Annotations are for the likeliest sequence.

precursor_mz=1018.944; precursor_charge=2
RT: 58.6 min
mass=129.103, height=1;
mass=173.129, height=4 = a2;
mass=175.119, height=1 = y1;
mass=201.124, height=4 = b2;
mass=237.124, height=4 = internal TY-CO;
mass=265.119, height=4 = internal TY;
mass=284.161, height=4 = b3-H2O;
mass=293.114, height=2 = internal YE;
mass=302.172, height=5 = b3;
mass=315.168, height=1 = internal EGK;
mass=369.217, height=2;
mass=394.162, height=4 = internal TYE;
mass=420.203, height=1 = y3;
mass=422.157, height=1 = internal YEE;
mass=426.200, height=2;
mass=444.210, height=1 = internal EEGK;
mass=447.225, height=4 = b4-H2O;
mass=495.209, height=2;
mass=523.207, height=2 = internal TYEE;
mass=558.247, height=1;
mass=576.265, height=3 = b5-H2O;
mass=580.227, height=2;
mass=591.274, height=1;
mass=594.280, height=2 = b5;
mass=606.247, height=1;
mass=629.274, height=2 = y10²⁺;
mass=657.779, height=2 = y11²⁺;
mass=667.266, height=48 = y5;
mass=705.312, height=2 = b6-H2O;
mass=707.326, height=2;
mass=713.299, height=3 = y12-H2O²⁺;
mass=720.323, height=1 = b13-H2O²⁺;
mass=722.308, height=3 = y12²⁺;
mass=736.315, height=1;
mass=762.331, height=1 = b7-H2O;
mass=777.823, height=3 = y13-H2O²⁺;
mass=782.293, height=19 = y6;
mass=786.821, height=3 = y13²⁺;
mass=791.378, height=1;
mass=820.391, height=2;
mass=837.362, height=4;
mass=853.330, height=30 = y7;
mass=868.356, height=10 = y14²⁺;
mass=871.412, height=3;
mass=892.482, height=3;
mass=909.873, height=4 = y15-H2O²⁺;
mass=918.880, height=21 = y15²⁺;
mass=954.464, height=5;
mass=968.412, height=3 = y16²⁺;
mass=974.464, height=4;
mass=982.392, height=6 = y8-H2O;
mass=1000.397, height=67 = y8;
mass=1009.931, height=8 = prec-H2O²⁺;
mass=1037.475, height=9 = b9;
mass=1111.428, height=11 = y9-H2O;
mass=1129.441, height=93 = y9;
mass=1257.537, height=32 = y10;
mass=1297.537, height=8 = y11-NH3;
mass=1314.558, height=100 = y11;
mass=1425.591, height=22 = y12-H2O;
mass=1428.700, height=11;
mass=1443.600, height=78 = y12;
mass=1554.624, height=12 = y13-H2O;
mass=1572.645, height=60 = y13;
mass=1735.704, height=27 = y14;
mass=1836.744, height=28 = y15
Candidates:
  TVTYEEGKEFADSC[+57.0215]NMR	99%
Mods: carbamidomethylation on C14
Bond coverage: 14 of 16
Neutral mass: 2035.873 Da
Order taken from the database: S13-C14, N15-M16

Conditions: Species in the dataset: Homo sapiens and Toxoplasma gondii RH. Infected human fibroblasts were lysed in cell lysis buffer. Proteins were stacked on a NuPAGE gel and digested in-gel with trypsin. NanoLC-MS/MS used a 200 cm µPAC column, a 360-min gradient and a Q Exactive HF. Sample details: strain: RH AP2XII-1 mAID / AP2XI-2 mAID; material: infected human foreskin fibroblast cells; genotype: AP2XII-1 and AP2XI-2 conditional double knockdown (auxin-inducible degron); treatment: indole-3-acetic acid (AP2 depletion); time: 48 h; medium: DMEM with 10% fetal bovine serum. Digest: trypsin. The mass spectrometer used for acquisition was Q Exactive HF.